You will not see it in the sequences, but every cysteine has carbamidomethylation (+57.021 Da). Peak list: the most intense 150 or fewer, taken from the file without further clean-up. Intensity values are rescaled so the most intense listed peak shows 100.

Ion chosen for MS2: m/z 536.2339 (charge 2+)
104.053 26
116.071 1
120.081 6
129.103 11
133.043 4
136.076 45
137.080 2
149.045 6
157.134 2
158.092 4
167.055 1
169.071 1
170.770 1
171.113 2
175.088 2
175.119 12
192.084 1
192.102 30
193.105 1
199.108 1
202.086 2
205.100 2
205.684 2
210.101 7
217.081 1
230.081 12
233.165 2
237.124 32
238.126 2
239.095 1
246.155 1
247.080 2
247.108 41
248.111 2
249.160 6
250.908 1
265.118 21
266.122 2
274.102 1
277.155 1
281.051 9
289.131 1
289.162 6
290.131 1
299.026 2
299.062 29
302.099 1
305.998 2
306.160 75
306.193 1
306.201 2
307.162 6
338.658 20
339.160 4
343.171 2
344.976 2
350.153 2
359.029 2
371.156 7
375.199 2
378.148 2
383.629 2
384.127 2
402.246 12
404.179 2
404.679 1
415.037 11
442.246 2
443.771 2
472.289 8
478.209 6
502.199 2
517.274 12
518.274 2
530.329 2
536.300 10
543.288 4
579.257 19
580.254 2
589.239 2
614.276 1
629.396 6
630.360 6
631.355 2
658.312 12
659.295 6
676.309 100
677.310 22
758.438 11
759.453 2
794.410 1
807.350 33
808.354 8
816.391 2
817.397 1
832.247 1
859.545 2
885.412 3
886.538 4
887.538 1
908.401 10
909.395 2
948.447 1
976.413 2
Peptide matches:
#1 YTMPTGN[Deamidated]MR (confidence 99%)
Modifications: deamidation on N7; Monoisotopic mass: 1070.4525 Da; Precursor error: +0.7 ppm; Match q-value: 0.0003; Protein: Spore coat protein, manganese catalase (cotD, Q181Y5); Location: 47-55; Measured neutral mass: 1070.453 Da
What each peak is:
104.053 → immonium M
136.076 → immonium Y
137.080 → immonium Y M+1
158.092 → y1-NH3
171.113 → int(PT-CO)
175.119 → y1
199.108 → int(PT)
237.124 → a2
238.126 → a2 M+1
247.108 → b2-H2O
248.111 → b2-H2O M+1
265.118 → b2
266.122 → b2 M+1
274.102 → int(TGN[Deamidated])
289.131 → y2-NH3
306.160 → y2
307.162 → y2 M+1
338.658 → y6^2
339.160 → y6^2 M+1
371.156 → int(PTGN[Deamidated])
378.148 → b3-H2O
404.179 → y7^2
404.679 → y7^2 M+1
478.209 → y4
502.199 → int(PTGN[Deamidated]M)
579.257 → y5
580.254 → y5 M+1
676.309 → y6
677.310 → y6 M+1
807.350 → y7
808.354 → y7 M+1
908.401 → y8

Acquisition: Origin (species): Clostridioides difficile 630. Experimental condition: strain: 630; material: spores; extract: total spore proteins, urea 8 M. Protease used: trypsin. The instrument in this experiment was Q Exactive HF; ions were fragmented by HCD.